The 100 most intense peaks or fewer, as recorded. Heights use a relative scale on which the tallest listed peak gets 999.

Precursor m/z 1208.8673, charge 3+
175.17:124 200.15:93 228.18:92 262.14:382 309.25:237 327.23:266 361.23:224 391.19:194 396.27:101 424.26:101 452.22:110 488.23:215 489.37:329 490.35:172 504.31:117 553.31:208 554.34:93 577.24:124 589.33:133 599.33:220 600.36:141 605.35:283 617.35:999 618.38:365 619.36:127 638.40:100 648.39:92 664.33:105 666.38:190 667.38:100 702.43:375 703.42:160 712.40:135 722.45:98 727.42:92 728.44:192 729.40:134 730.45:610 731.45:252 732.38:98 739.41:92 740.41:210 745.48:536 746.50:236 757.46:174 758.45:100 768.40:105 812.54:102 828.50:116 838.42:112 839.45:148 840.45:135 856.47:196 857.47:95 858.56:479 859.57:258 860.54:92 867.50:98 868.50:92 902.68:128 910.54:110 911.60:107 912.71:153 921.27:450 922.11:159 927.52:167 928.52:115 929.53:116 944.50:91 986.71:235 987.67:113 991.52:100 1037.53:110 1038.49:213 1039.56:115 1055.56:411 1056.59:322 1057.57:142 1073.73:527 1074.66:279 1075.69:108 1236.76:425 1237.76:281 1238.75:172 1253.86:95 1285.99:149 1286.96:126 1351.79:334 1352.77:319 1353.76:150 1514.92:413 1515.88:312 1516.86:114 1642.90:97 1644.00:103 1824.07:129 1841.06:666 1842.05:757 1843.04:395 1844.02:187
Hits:
#1 MGSM(ox)GNYVAQPEGGM(ox)EIPTQYDYSQLQQQVSR [favoured, 65%]
#2 M(ox)GSMGNYVAQPEGGM(ox)EIPTQYDYSQLQQQVSR [outside chance, 20%]
The fragments leave the site open.
Protein match: Multi-pass transmembrane protein (TGME49_219270, A0A125YRY4)
Peak assignments (top candidate):
- y1, 175.17
- y2, 262.14
- y5^2+, 309.25
- y3, 361.23
- y4, 489.37
- y5, 617.35
- y5 isotope, 618.38
- y6-17, 728.44
- b7-18, 739.41
- y6, 745.48
- y6 isotope, 746.50
- b7, 757.46
- b7 isotope, 758.45
- a8, 828.50
- b8-18, 838.42
- b8-17, 839.45
- b8, 856.47
- b8 isotope, 857.47
- y7, 858.56
- y7 isotope, 859.57
- y15^2+, 921.27
- b9, 927.52
- b9 isotope, 928.52
- y8, 986.71
- y8 isotope, 987.67
- b10-18, 1037.53
- b10-17, 1038.49
- b10-17 isotope, 1039.56
- b10, 1055.56
- b10 isotope, 1056.59
- y9, 1073.73
- y9 isotope, 1074.66
- y10, 1236.76
- y10 isotope, 1237.76
- y22^2+, 1285.99
- y11, 1351.79
- y11 isotope, 1352.77
- y12, 1514.92
- y12 isotope, 1515.88
- y13, 1642.90
- y13 isotope, 1644.00
- y15, 1841.06
- y15 isotope, 1842.05

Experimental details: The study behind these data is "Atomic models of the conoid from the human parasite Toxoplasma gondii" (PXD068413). The sample was obtained from Toxoplasma gondii. Enzyme used for proteolysis: trypsin. The mass spectrometer was Orbitrap Eclipse. Fragment masses are of low resolution, good to about 0.5 m/z.